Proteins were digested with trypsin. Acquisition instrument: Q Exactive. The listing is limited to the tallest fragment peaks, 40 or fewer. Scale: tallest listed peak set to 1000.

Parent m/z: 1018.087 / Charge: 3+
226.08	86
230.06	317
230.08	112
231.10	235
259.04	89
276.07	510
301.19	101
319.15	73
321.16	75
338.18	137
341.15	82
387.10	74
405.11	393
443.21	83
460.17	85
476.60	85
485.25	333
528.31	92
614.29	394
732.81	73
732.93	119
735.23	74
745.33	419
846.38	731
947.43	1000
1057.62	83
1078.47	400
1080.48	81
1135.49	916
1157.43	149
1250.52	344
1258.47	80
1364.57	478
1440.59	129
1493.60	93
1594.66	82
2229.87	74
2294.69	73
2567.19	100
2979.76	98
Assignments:
* 230.08 = int(ND)
* 231.10 = int(TE)
* 276.07 = b2
* 321.16 = y2-NH3
* 338.18 = y2
* 387.10 = b3-H2O
* 405.11 = b3
* 460.17 = int(DESQ)
* 485.25 = y3
* 614.29 = y4
* 735.23 = b6
* 745.33 = y5
* 846.38 = y6
* 947.43 = y7
* 1078.47 = y8
* 1135.49 = y9
* 1157.43 = b9
* 1250.52 = y10
* 1258.47 = b10
* 1364.57 = y11
* 1440.59 = b12-H2O
* 1493.60 = y12
* 1594.66 = y13
Proposed sequence: C[Carbamidomethyl]DESQDWHVTSLTENDGMTTMEFYR
Probability: 0.99
Competing matches: n/a
Theoretical neutral mass: 3051.2321 Da | Explained intensity: 81% | Stretches of unproven order: C1-D2, S4-D6, W7-V9, S11-L12, Y24-R25